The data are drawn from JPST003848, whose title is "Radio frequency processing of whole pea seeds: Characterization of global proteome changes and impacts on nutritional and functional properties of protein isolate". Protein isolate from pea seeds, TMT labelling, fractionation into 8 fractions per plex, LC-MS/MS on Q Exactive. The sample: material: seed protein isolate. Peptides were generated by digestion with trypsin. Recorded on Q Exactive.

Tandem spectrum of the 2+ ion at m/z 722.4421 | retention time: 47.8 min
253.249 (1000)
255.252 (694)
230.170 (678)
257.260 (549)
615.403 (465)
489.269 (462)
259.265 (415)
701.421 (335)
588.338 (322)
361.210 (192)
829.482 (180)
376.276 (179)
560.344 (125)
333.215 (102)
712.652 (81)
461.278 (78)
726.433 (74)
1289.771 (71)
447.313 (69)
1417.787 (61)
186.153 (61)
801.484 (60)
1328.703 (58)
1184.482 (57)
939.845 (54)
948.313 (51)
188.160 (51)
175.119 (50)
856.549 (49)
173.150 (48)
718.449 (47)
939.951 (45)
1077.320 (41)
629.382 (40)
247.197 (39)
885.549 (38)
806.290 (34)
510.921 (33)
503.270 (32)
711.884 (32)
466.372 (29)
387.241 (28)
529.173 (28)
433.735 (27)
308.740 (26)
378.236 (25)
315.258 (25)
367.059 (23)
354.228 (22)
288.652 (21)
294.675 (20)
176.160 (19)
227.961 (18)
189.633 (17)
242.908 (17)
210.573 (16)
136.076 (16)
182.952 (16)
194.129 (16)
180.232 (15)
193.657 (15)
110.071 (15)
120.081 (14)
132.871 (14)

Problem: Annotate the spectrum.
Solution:
376.276: y1
447.313: y2
615.403: y4
856.549: y6
361.210: b1
489.269: b2
588.338: b3
701.421: b4
829.482: b5
726.433: y5-NH3
333.215: a1
461.278: a2
560.344: a3
801.484: a5
230.170: whole tag

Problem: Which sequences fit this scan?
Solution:
* [+229.1629]-MQVLQPAAK[+229.1629] | 99%

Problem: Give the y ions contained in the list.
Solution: y1, y2, y4 and y6.

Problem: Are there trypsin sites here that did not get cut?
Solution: Count: 0.

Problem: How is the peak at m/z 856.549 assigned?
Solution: The peak at m/z 856.549 is assigned to y6, which represents the last 6 residues (LQPAAK), charge 1+.

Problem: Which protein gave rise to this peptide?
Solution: T-complex protein 1 subunit delta (KIW84_050798, A0A9D4WID6, Pisum sativum), residues 74 to 82; it is shared, with other genes numbering 1.